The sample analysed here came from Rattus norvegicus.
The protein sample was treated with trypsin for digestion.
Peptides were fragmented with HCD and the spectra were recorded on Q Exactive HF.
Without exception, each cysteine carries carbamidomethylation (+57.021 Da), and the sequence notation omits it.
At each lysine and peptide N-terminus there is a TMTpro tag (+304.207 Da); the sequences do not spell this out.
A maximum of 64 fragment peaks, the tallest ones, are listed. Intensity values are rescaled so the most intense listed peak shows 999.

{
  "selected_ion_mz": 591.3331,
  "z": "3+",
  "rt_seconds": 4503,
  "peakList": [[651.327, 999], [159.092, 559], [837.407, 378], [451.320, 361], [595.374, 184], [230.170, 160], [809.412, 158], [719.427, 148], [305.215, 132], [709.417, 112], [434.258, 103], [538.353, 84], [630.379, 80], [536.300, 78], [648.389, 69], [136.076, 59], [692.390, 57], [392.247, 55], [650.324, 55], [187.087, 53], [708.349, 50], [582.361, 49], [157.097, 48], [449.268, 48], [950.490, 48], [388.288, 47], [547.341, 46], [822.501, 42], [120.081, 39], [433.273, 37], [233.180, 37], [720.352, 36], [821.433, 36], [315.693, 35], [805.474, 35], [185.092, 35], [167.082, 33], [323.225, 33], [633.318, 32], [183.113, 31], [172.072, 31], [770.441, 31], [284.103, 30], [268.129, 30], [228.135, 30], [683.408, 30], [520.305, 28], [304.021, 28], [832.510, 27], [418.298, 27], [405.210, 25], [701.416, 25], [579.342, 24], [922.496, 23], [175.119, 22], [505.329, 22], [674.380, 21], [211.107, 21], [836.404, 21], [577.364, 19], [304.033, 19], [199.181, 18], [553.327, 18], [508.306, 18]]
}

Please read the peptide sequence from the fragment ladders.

Neutral precursor mass: 1770.977 Da, from m/z 591.3331 at charge 3+.

The y series goes from the C-terminus, and its starting value is water plus a proton (19.018):
y1 451.320: +432.302 = K(+304.21)
y2 538.353: +87.033 = S
y3 595.374: +57.021 = G
y4 709.417: +114.043 = N
y5 822.501: +113.084 = L/I
Remaining mass between the last y ion and MH+: 949.48 = an open gap

b ladder (N-terminus first), start = proton (1.007):
b1 392.247: +391.240 = S with the terminal +304.21
b2 449.268: +57.021 = G
b3 536.300: +87.032 = S
b4 651.327: +115.027 = D
b5 837.407: +186.080 = W
b6 950.490: +113.083 = L/I

Record: peptide SGSDWILNGSK, matched; mass 1770.976 Da, calculated. The ladders do not distinguish L from I.

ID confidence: 99%
What each peak is: 451.320 [y1]; 538.353 [y2]; 595.374 [y3]; 709.417 [y4]; 822.501 [y5]; 392.247 [b1]; 449.268 [b2]; 536.300 [b3]; 651.327 [b4]; 837.407 [b5]; 950.490 [b6]; 577.364 [y3-H2O]; 692.390 [y4-NH3]; 805.474 [y5-NH3]; 633.318 [b4-H2O]; 508.306 [a3]; 809.412 [a5]; 922.496 [a6]; 172.072 [internal-NG]; 228.135 [internal-LN]; 159.092 [imm. W]; 305.215 [whole tag]